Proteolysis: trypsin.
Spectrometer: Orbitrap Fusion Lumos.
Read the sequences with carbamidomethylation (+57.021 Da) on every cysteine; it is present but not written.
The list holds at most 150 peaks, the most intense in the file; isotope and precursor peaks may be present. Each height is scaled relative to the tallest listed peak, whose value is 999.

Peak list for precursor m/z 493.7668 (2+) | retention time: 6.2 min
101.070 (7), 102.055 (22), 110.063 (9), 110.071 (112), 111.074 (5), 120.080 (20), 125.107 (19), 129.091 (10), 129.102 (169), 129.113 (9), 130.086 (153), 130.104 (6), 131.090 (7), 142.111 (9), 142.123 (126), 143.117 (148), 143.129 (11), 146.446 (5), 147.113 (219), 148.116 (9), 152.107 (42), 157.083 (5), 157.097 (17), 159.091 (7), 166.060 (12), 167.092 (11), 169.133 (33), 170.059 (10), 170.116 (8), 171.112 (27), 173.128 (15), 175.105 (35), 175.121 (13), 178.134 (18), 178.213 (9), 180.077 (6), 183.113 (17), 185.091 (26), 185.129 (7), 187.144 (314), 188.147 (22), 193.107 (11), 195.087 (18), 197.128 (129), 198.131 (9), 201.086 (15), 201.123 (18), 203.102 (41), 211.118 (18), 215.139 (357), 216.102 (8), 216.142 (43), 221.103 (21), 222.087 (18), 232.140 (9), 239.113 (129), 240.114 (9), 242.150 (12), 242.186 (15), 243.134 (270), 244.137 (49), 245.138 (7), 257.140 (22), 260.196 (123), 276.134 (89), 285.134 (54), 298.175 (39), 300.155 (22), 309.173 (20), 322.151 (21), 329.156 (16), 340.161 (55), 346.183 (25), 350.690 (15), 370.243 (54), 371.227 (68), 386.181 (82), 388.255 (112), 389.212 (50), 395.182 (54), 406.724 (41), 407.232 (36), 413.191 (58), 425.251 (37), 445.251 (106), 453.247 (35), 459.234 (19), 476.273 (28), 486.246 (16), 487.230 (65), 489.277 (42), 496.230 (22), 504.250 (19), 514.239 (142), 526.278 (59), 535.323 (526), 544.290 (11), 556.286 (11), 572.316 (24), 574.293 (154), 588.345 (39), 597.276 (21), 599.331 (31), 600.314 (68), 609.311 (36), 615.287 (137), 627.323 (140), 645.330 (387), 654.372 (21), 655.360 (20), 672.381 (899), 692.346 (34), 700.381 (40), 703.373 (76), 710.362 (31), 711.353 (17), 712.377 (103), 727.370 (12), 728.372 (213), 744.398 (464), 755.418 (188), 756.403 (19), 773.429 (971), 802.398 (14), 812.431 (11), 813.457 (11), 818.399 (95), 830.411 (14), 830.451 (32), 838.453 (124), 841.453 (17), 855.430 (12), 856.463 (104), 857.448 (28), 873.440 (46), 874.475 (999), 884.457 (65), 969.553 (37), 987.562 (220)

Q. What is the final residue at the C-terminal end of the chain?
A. Arginine, symbol R.

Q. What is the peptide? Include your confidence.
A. LEVAEVNGR
Confidence in the match: 0.99

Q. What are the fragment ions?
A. 102.055 (Imm-E), 129.113 (Imm-R), 175.121 (y1+), 215.139 (a2+), 216.142 (a2+ isotope), 232.140 (y2+), 243.134 (b2+), 244.137 (b2+ isotope), 245.138 (b2+ 2nd isotope), 329.156 (y3-NH3+), 346.183 (y3+), 445.251 (y4+), 556.286 (y5-H2O+), 574.293 (y5+), 627.323 (y6-H2O+), 645.330 (y6+), 727.370 (y7-NH3+), 744.398 (y7+), 855.430 (y8-H2O+), 873.440 (y8+)

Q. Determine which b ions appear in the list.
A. b2.

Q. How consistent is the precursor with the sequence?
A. A theoretical m/z of 493.7669 puts the error at -0.2 ppm.

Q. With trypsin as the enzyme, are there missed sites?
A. No.

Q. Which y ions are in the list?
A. y1, y2, y3, y4, y5, y6, y7 and y8.